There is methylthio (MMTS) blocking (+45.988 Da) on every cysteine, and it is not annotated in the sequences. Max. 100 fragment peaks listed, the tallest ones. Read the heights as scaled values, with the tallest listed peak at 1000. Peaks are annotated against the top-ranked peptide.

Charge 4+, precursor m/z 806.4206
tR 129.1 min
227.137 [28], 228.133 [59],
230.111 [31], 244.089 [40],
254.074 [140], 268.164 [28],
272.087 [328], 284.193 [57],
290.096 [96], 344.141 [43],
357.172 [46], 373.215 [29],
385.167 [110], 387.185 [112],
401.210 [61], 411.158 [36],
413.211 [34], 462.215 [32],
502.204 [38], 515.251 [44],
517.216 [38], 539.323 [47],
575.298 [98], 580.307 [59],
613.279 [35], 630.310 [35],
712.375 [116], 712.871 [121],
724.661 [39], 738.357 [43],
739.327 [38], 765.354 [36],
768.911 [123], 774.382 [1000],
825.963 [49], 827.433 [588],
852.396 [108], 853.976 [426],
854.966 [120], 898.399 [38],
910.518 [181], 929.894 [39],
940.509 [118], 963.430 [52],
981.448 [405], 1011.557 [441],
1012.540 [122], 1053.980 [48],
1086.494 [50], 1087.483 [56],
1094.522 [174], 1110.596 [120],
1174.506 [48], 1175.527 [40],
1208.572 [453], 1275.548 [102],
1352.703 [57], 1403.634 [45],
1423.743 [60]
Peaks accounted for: 401.210 y3; 515.251 y4; 827.433 y7; 940.509 y8; 1011.557 y9; 1110.596 y10; 1352.703 y12; 1423.743 y13; 712.375 y13++; 768.911 y14++; 853.976 y16++; 910.518 y17++; 387.185 b4; 502.204 b5; 1087.483 b10; 1174.506 b11; 1275.548 b12; 1403.634 b13; 357.172 y6-NH3++; 284.193 internal IGI; 344.141 internal LDD; 413.211 internal ANQV; 712.871 y13++ M+1
Plausible peptides:
#1 SALDDLDKNDSTQIGIIANQVALPSKNPER (probable, 90%)
Modified residues: none; Calculated monoisotopic mass: 3221.6528 Da; Precursor error: +0.2 ppm; Intensity explained: 42%; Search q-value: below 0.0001; Observed mass: 3221.653 Da

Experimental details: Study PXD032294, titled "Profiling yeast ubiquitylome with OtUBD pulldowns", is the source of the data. Species of origin: Saccharomyces cerevisiae. Recorded for this sample: material: whole cell lysate, affinity pulldown eluate; medium: YPD; time: mid-exponential phase. Digestion protease: trypsin. Mass spectrometer used: Q Exactive.